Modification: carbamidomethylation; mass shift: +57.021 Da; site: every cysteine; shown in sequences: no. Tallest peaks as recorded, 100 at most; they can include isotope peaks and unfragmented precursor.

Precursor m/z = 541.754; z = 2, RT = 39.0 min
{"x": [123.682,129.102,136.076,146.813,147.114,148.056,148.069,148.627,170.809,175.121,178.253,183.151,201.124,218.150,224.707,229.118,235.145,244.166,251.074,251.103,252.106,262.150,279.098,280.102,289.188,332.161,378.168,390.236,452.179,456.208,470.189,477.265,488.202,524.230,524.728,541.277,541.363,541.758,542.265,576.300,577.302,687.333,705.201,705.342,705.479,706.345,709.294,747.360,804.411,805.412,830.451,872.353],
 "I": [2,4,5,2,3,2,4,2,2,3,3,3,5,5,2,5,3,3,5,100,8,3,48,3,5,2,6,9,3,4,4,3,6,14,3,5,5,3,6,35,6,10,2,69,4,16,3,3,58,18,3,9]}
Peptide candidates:
1. DYVEDAKDK (0.99)
Explained intensity: 76% | Backbone bonds with an ion: 5 of 8 | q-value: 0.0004 | Protein match: Plant Late Embryo Abundant (LEA) related (lea-1, H2FLL1) | Residues whose order the peaks leave open: D1-Y2, D5-A6, K7-D8
Marked peaks:
y1-18 129.102
imm. Y 136.076
y1 147.114
internal-VE-28 201.124
internal-VE 229.118
a2 251.103
a2 M+1 252.106
b2 279.098
b2 M+1 280.102
b3 378.168
y3 390.236
prec^2 541.758
y5 576.300
y5 M+1 577.302
y6-18 687.333
y6 705.342
y6 M+1 706.345
y7 804.411
y7 M+1 805.412

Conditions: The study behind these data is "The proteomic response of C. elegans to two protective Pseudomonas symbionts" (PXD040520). Sample from Caenorhabditis elegans. Sample conditions: material: whole body; genotype: wild type; treatment: Escherichia coli OP50 (control); time: 12 h post L4 (young adult); medium: peptone-free medium plates. Enzyme: trypsin. Instrument: Orbitrap Fusion Lumos, HCD.